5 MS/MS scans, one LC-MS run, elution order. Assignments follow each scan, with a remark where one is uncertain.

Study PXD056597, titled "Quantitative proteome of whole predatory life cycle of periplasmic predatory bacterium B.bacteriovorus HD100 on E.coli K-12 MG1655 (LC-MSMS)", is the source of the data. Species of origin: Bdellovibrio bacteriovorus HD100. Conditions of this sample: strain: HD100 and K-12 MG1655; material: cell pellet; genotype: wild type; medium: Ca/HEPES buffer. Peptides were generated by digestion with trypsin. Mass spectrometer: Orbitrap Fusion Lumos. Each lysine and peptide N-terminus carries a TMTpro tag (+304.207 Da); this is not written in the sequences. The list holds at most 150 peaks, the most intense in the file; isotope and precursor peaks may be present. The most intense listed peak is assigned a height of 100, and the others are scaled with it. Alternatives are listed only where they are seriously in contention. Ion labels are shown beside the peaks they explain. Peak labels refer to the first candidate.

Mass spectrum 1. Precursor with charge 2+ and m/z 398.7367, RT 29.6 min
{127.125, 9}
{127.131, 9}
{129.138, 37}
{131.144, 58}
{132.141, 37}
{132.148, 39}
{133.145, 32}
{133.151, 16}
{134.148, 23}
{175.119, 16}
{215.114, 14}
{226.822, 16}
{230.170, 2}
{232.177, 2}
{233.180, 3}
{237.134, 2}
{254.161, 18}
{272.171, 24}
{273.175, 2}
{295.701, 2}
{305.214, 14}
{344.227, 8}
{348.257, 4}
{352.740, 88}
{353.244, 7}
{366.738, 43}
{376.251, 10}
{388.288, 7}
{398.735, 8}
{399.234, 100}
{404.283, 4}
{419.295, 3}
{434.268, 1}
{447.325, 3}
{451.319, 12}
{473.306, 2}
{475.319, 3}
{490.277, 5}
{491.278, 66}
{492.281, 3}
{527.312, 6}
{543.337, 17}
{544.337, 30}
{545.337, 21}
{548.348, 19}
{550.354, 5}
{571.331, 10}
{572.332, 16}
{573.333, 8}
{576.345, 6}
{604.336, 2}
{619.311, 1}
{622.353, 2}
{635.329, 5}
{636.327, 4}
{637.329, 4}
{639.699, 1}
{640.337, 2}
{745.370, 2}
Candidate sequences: not identified

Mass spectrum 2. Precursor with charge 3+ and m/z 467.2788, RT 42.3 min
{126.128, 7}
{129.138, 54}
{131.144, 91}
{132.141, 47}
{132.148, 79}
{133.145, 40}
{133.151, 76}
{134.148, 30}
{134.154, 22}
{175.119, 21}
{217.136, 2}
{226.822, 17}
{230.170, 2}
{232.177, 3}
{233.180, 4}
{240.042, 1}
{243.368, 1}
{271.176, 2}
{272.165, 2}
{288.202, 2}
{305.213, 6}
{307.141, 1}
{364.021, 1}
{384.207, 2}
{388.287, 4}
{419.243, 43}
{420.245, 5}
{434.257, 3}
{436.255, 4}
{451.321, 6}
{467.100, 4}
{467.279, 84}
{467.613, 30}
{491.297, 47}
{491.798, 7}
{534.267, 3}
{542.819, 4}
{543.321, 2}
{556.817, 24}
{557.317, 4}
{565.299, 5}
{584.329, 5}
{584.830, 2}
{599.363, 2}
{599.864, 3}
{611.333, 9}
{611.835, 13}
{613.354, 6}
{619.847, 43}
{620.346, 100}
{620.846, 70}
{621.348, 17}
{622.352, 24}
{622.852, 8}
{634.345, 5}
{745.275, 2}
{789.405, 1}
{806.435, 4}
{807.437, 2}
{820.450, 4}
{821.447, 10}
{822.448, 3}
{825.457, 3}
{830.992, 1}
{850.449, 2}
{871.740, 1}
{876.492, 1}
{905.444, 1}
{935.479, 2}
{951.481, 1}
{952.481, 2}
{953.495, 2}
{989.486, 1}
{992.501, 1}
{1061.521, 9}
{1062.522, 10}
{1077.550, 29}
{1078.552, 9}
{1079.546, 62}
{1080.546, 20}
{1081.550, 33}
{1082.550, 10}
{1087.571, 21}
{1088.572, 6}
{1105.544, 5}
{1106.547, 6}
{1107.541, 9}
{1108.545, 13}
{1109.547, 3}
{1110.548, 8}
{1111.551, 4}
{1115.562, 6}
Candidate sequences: not identified

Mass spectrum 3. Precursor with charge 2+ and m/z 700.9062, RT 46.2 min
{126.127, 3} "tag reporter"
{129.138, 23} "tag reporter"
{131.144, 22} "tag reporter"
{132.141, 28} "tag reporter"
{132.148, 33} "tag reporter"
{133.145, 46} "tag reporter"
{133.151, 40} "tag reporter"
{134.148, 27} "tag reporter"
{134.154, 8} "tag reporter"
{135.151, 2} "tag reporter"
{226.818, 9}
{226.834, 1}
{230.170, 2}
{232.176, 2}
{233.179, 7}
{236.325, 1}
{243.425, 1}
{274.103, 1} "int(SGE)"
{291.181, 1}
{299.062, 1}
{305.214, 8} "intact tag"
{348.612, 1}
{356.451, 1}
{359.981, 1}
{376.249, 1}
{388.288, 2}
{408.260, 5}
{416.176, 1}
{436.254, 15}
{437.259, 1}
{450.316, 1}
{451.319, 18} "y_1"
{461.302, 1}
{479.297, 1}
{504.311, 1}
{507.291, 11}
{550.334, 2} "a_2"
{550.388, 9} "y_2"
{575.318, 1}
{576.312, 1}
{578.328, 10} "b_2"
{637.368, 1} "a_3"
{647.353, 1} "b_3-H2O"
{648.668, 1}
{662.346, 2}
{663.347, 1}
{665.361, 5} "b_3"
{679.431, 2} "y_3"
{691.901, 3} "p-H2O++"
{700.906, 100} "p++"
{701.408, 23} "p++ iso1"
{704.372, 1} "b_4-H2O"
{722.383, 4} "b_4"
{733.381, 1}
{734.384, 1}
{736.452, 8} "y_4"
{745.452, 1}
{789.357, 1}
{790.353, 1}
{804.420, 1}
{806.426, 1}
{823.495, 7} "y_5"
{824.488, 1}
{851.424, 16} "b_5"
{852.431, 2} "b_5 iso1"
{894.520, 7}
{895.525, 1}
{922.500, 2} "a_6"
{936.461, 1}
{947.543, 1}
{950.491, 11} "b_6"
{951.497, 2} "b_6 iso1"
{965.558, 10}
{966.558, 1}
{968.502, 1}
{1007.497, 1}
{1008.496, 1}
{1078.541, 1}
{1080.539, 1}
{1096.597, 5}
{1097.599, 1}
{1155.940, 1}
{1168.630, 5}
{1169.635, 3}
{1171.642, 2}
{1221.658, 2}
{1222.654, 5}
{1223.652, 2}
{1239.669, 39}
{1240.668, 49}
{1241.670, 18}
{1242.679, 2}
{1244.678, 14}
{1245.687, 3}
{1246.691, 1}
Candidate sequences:
* SWSGEVK (confidence 30%)

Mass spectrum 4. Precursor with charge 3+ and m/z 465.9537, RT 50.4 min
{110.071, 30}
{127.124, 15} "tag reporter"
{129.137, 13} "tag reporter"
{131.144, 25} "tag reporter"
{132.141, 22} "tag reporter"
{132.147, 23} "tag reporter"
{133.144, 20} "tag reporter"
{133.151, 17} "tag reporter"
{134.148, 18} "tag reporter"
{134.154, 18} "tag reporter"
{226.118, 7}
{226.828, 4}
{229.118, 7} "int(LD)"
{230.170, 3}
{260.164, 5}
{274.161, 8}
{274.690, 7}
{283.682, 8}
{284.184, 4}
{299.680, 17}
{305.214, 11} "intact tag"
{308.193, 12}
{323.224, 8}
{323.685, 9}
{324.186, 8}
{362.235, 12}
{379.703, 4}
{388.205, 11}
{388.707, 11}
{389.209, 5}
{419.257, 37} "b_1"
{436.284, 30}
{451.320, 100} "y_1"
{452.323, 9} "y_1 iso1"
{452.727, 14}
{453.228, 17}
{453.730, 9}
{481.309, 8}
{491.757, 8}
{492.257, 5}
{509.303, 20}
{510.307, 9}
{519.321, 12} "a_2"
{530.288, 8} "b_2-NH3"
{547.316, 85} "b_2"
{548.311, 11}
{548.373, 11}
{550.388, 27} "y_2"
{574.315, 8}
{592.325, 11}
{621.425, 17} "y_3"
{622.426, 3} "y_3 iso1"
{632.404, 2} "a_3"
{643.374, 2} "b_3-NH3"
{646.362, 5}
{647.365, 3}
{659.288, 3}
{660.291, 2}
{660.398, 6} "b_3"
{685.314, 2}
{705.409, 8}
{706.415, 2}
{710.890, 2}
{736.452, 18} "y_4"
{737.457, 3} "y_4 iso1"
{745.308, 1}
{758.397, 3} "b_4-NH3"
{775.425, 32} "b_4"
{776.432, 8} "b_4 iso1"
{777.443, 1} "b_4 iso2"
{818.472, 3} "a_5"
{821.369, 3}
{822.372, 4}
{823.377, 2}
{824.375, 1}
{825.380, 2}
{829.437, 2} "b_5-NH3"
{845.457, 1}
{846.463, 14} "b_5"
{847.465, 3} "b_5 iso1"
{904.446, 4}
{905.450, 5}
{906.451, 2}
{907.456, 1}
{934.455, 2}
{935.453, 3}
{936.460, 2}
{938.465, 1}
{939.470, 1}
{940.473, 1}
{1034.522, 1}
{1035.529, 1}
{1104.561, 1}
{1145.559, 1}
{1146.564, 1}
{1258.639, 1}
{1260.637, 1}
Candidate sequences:
* NQLDAVK (confidence 95%)
Mods: only the fixed ones
Formula: C49[13C]14H108N12[15N]4O18
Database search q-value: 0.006
Protein's organism: Bdellovibrio bacteriovorus

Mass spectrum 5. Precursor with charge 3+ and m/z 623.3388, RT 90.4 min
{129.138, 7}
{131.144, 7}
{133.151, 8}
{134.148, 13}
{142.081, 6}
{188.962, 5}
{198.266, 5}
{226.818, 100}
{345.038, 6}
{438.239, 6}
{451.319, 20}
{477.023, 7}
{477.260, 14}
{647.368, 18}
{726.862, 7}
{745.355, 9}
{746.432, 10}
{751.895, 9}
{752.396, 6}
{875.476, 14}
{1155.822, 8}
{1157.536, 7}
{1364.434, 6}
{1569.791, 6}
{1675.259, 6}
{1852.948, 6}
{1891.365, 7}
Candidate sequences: unknown